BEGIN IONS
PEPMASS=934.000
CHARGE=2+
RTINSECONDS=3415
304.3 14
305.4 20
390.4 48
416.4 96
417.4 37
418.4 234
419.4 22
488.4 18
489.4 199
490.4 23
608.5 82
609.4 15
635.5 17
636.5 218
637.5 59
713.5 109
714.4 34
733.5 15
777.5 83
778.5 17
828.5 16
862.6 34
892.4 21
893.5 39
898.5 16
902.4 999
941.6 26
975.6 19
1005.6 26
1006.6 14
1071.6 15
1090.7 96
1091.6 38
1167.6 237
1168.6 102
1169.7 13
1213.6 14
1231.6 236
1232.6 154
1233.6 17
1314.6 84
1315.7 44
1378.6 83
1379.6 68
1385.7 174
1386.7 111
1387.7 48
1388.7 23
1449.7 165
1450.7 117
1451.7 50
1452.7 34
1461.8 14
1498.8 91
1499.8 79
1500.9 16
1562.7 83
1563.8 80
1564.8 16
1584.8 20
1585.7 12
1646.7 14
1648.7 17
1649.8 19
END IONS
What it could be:
#1 (+304.21)-IAFPELDM(+15.99)VDLQR - almost certain, 99%
PTMs: an iTRAQ 8-plex tag on the N-terminus and oxidation on M8 | Molecular formula: C76[13C]7H135N20[15N]O25S | Explained intensity: 45% | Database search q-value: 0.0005 | Observed mass: 1865.985 Da | Order not shown by the fragments: M8-D10, L11-R13
Fragment matches:
ion	m/z
a1+	390.4
y3+	416.4
y3+ M+1	417.4
b1+	418.4
b1+ M+1	419.4
b2+	489.4
b2+ M+1	490.4
a3+	608.5
b3+	636.5
b3+ M+1	637.5
b4+	733.5
y6+	777.5
y6+ M+1	778.5
b5+	862.6
y7+	892.4
b6+	975.6
y8+	1005.6
y8+ M+1	1006.6
b7+	1090.7
b7+ M+1	1091.6
y10-H2O+	1213.6
y10+	1231.6
y10+ M+1	1232.6
y11+	1378.6
y11+ M+1	1379.6
y12+	1449.7
y12+ M+1	1450.7

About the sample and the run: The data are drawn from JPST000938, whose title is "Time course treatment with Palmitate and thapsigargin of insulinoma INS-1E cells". The sample comes from Rattus rattus. Peptides were produced with trypsin as the protease. Run on LTQ Orbitrap Velos, fragmented with CID. Low-resolution MS/MS; allow 0.5 m/z on fragment masses.